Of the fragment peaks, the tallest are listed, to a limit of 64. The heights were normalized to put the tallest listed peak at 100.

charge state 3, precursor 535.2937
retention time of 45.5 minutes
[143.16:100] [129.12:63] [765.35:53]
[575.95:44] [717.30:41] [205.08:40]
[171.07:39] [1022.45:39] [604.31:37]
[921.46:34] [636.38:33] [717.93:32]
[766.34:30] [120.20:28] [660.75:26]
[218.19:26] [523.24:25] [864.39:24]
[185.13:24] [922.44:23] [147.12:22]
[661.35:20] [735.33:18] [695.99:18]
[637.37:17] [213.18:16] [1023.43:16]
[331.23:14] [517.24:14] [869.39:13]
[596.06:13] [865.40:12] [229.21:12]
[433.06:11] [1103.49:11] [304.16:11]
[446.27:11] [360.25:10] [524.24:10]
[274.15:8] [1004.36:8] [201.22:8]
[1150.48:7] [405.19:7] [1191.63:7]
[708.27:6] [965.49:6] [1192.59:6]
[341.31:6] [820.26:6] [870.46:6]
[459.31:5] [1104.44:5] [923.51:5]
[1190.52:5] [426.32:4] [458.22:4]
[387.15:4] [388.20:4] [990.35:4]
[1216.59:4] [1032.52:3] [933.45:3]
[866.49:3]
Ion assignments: y1-H2O 129.12 | a2 143.16 | y1 147.12 | b2 171.07 | y2 218.19 | y3 331.23 | b4 341.31 | y8++ 433.06 | y4 446.27 | y5 517.24 | y11++ 575.95 | y6 604.31 | y13++ 660.75 | y14-H2O++ 708.27 | y14++ 717.30 | y7 735.33 | y8 864.39 | y8 13C 865.40 | b9 869.39 | b9 13C 870.46 | y9 965.49 | y10 1022.45 | y10 13C 1023.43 | y11 1150.48
Candidate peptides:
  GLLGIKGTEMSADIAK - 0.99
PTMs: none
Elemental formula: C69H122N18O23S
Calculated monoisotopic mass: 1602.8651 Da
Precursor mass error: -3.6 ppm
Cleavages seen: 14 of 15
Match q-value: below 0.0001
Order not shown by the fragments: G1-L2

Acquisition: Enzymatic digestion was performed using trypsin. Tandem mass spectra were obtained on Orbitrap Fusion by means of HCD fragmentation. Fragments were measured at unit resolution, so match them within 0.5 m/z.